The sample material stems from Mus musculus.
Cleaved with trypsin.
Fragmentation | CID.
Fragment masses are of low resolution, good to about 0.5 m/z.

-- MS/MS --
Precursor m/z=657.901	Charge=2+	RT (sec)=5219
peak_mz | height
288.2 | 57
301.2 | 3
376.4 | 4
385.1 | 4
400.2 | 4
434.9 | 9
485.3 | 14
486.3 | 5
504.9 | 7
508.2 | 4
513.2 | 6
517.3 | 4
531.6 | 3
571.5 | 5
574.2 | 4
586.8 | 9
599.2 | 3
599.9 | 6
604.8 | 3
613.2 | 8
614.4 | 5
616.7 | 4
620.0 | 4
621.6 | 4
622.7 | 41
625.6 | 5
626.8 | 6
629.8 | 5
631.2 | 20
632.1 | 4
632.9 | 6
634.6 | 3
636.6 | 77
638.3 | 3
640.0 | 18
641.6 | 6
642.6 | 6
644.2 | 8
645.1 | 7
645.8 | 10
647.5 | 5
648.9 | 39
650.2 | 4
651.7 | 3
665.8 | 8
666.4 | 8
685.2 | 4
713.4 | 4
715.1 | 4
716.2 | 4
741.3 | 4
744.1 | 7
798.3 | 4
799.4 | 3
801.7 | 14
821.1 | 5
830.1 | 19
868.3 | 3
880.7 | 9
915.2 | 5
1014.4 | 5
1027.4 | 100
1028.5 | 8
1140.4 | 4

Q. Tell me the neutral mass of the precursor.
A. With 1.00728 as the proton mass, (m/z − 1.00728) × 2 = 1313.787 Da.

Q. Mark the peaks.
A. 288.2 -> y2 | 301.2 -> b1 | 400.2 -> b2 | 485.3 -> a3 | 613.2 -> y5-NH3 | 648.9 -> precursor-H2O 2+ | 1027.4 -> b8 | 1028.5 -> b8 M+1

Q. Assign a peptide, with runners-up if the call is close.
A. (tmt)-AVITANLDIR (confidence 95%)